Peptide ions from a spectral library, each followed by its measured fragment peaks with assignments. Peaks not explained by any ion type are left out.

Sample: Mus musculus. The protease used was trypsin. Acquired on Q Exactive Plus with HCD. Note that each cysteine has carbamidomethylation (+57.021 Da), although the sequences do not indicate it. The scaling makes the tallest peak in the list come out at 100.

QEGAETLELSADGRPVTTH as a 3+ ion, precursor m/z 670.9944
mz:156.08 int:100 (y1)
mz:187.14 int:25 (internal TL-CO)
mz:197.13 int:13 (internal PV)
mz:215.14 int:33 (internal TL)
mz:230.11 int:27 (a2)
mz:239.11 int:11 (y2-H2O)
mz:240.10 int:20 (b2-H2O)
mz:241.08 int:30 (b2-NH3)
mz:243.13 int:21 (internal LE)
mz:257.12 int:27 (y2)
mz:258.11 int:31 (b2)
mz:298.10 int:49 (b3-NH3)
mz:358.17 int:13 (y3)
mz:369.14 int:26 (b4-NH3)
mz:384.21 int:26 (y7++)
mz:497.20 int:12 (b5-H2O)
mz:520.76 int:30 (y10++)
mz:554.30 int:18 (y5)
mz:577.30 int:32 (y11++)
mz:598.24 int:13 (b6-H2O)
mz:599.23 int:13 (b6-NH3)
mz:632.82 int:13 (y12-H2O++)
mz:641.82 int:23 (y12++)
mz:664.99 int:25 (p-H2O+++)
mz:698.37 int:19 (y13++)
mz:711.33 int:13 (b7-H2O)
mz:748.89 int:15 (y14++)
mz:767.41 int:48 (y7)
mz:840.37 int:27 (b8-H2O)
mz:882.44 int:34 (y8)
mz:919.45 int:11 (b18-H2O++)
mz:953.48 int:42 (y9)
mz:1040.51 int:89 (y10)
mz:1153.59 int:34 (y11)
mz:1282.64 int:24 (y12)
P(correct): 0.99

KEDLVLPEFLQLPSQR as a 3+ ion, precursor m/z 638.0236
mz:175.12 int:24 (y1)
mz:199.11 int:7 (internal PE-CO)
mz:227.10 int:13 (internal PE)
mz:233.16 int:28 (internal FL-CO)
mz:240.13 int:5 (b2-H2O)
mz:242.15 int:9 (internal LQ)
mz:244.13 int:11 (y4++)
mz:258.14 int:8 (b2)
mz:261.16 int:10 (internal FL)
mz:374.17 int:10 (internal PEF)
mz:390.21 int:10 (y3)
mz:470.23 int:10 (y4-NH3)
mz:487.26 int:100 (y4)
mz:585.32 int:15 (b5)
mz:600.35 int:37 (y5)
mz:615.31 int:5 (internal PEFLQ)
mz:670.41 int:5 (a6)
mz:698.41 int:32 (b6)
mz:728.40 int:48 (y6)
mz:841.49 int:12 (y7)
mz:924.50 int:29 (b8)
mz:988.56 int:6 (y8)
mz:1071.57 int:24 (b9)
mz:1184.66 int:5 (b10)
P(correct): 0.99

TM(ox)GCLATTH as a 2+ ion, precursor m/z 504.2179
mz:74.06 int:27 (a1)
mz:86.10 int:58 (immonium L/I)
mz:110.07 int:59 (immonium H)
mz:156.08 int:100 (y1)
mz:185.09 int:38 (b2-CH4SO)
mz:239.11 int:17 (y2-H2O)
mz:249.09 int:27 (b2)
mz:257.12 int:36 (y2)
mz:331.14 int:10 (internal GCL)
mz:358.17 int:31 (y3)
mz:429.21 int:27 (y4)
mz:542.30 int:19 (y5)
mz:586.27 int:9 (b6-CH4SO)
mz:702.32 int:8 (y6)
mz:759.34 int:52 (y7)
P(correct): 0.99

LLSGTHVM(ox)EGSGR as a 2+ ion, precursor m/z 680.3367
mz:110.07 int:37 (immonium H)
mz:175.12 int:49 (y1)
mz:199.18 int:100 (a2)
mz:227.17 int:91 (b2)
mz:258.14 int:15 (internal LSG)
mz:353.22 int:16 (b4-H2O)
mz:376.19 int:24 (y4)
mz:444.70 int:34 (y8++)
mz:505.24 int:13 (y5)
mz:523.73 int:16 (y10++)
mz:535.25 int:59 (y11-CH4SO++)
mz:567.25 int:64 (y11++)
mz:588.27 int:49 (y6-CH4SO)
mz:591.80 int:18 (y12-CH4SO++)
mz:609.33 int:16 (b6)
mz:623.79 int:21 (y12++)
mz:648.34 int:75 (p-CH4SO++)
mz:652.27 int:30 (y6)
mz:671.32 int:16 (p-H2O++)
mz:671.83 int:18 (p-NH3++)
mz:687.34 int:28 (y7-CH4SO)
mz:751.34 int:28 (y7)
mz:824.40 int:27 (y8-CH4SO)
mz:888.39 int:13 (y8)
mz:1069.50 int:51 (y11-CH4SO)
mz:1133.50 int:33 (y11)
P(correct): 0.99